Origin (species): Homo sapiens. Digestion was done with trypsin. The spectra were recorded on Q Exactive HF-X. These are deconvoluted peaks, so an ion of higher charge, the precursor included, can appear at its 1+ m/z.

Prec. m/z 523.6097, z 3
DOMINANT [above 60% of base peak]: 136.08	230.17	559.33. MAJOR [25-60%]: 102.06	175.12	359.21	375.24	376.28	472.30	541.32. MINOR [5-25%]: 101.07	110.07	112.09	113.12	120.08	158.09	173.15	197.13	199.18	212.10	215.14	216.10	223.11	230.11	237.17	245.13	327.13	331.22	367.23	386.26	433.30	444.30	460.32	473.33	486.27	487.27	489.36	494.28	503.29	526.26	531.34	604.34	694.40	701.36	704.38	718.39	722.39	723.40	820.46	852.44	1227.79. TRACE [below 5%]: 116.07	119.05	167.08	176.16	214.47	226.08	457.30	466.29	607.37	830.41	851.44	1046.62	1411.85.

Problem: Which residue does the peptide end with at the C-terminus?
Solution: It is arginine (R).

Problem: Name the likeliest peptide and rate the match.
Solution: (+229.16)-EISYENTQISR (0.99)

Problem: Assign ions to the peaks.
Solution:
| m/z | ion |
|---|---|
| 101.07 | Imm-Q |
| 102.06 | Imm-E |
| 112.09 | Imm-R-NH3 |
| 136.08 | Imm-Y |
| 158.09 | y1-NH3+ |
| 175.12 | y1+ |
| 212.10 | int(TQ-H2O) |
| 216.10 | int(NT) |
| 230.11 | int(TQ) |
| 230.17 | tag ion |
| 245.13 | y2-NH3+ |
| 331.22 | a1+ |
| 359.21 | b1+ |
| 375.24 | y3+ |
| 444.30 | a2+ |
| 472.30 | b2+ |
| 486.27 | y4-NH3+ |
| 503.29 | y4+ |
| 531.34 | a3+ |
| 541.32 | b3-H2O+ |
| 559.33 | b3+ |
| 604.34 | y5+ |
| 694.40 | a4+ |
| 701.36 | y6-NH3+ |
| 704.38 | b4-H2O+ |
| 718.39 | y6+ |
| 722.39 | b4+ |
| 830.41 | y7-NH3+ |
| 851.44 | b5+ |

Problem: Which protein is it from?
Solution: UDP-glucose:glycoprotein glucosyltransferase 1 (UGGT1, Q9NYU2), residues 802 to 812.

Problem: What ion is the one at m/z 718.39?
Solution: m/z 718.39 is assigned as y6+, that is, the last 6 residues (NTQISR), charge 1+.